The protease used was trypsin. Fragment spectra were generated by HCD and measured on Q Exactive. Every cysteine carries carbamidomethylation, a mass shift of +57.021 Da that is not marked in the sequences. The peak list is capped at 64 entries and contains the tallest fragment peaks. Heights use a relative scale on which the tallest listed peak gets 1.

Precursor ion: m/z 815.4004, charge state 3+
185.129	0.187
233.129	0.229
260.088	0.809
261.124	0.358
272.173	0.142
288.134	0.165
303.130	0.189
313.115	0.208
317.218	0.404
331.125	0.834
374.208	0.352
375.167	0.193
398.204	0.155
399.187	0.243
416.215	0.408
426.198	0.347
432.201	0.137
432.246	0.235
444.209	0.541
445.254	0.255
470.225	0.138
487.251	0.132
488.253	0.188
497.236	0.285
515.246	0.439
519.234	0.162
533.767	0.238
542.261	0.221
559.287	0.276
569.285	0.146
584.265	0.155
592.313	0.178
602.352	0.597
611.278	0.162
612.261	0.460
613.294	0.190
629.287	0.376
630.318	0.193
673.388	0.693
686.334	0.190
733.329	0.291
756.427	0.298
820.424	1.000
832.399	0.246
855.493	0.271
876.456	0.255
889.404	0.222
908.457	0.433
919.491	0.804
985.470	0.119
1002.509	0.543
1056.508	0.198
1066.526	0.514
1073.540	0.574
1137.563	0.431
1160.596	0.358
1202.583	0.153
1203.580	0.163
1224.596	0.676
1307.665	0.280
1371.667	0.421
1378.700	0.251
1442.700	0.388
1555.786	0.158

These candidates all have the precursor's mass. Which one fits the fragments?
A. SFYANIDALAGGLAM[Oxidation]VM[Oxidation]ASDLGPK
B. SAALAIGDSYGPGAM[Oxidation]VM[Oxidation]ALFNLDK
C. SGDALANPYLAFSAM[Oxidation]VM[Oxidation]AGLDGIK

C, that is, SGDALANPYLAFSAM[Oxidation]VM[Oxidation]AGLDGIK. b and y ions matched to peaks: 1 for A, 0 for B and 22 for C.

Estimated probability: 0.99
Peak identities: int AL (185.13), int PY-CO (233.13), b3 (260.09), int PY (261.12), a4 (303.13), b4-H2O (313.12), y3 (317.22), b4 (331.13), int PYL (374.21), int NPY (375.17), a5 (416.22), b5-H2O (426.20), y4 (432.25), b5 (444.21), a6 (487.25), int NPYL (488.25), b6-H2O (497.24), b6 (515.25), y10²⁺ (533.77), y11²⁺ (569.29), int PYLAF (592.31), y6 (602.35), b7-H2O (611.28), b7-NH3 (612.26), b7 (629.29), y7 (673.39), y13²⁺ (686.33), y8-CH4SO (756.43), y8 (820.42), y9-CH4SO (855.49), y17-CH4SO²⁺ (876.46), b9 (889.40), y17²⁺ (908.46), y9 (919.49), b10-NH3 (985.47), b11-NH3 (1056.51), y10 (1066.53), y11 (1137.56), y12-CH4SO (1160.60), b12-H2O (1202.58), b12-H2O M+1 (1203.58), y12 (1224.60), y13-CH4SO (1307.67), y13 (1371.67), y14-CH4SO (1378.70), y14 (1442.70), y15 (1555.79)
Probably mixed in: ASVQASAAQLEALGAELVDVSCPR (3+), giving y2 (272.17), y3 (432.20), y4 (519.23), y6 (733.33), y7 (832.40)